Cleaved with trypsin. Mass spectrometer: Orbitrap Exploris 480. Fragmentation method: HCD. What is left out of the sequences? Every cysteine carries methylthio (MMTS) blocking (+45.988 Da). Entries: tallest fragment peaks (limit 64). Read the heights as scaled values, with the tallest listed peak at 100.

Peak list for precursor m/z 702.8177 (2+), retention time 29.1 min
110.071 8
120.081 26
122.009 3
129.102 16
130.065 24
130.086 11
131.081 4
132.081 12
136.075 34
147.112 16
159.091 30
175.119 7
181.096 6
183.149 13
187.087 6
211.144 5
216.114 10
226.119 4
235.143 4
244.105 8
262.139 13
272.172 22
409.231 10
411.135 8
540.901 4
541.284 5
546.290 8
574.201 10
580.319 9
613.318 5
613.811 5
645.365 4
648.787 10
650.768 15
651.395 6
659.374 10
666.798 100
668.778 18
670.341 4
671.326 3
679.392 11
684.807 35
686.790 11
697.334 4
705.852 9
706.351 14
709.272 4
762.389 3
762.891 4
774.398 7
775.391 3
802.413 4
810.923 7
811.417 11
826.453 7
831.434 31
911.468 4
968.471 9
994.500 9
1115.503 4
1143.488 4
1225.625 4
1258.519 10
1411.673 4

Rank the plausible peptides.
FRDILADYCDK
Estimated confidence: confident, 99%
Competing matches: none found

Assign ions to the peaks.
120.081 Imm-F, 129.102 y1-H2O, 130.086 y1-NH3, 136.075 Imm-Y, 147.112 y1, 262.139 y2, 411.135 y3, 574.201 y4, 645.365 b5, 831.434 b7, 994.500 b8, 1115.503 a9, 1143.488 b9, 1258.519 b10